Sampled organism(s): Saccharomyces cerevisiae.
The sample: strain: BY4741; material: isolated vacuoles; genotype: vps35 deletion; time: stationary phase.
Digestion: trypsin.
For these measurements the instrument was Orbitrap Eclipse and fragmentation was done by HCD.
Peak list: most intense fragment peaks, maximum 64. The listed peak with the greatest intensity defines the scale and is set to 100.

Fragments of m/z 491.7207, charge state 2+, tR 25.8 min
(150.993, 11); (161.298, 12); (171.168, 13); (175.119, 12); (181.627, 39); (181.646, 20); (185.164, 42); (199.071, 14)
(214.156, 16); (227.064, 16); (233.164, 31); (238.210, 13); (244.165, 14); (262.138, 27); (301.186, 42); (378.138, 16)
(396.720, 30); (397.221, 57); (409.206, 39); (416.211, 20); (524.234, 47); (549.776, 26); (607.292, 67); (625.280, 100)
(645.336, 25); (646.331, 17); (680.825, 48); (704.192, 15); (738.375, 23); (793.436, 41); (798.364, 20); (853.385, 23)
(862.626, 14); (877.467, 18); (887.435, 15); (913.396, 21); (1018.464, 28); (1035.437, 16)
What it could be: {"EDITDFDK": 0.99}
Mods: none
Formula: C42H63N9O18
Calculated monoisotopic mass: 981.4291 Da
Precursor error: -2.3 ppm
Share of listed intensity explained: 24%
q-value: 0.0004
Protein: Altered inheritance of mitochondria protein 9, mitochondrial (AIM9, P40053)
Position in protein: 466-473
Species: Saccharomyces cerevisiae
Order not shown by the fragments: D2-I3, D7-K8
Annotation:
y5	625.280
y4	524.234
y3	409.206
y2	262.138
y7	853.385
b2-H2O	227.064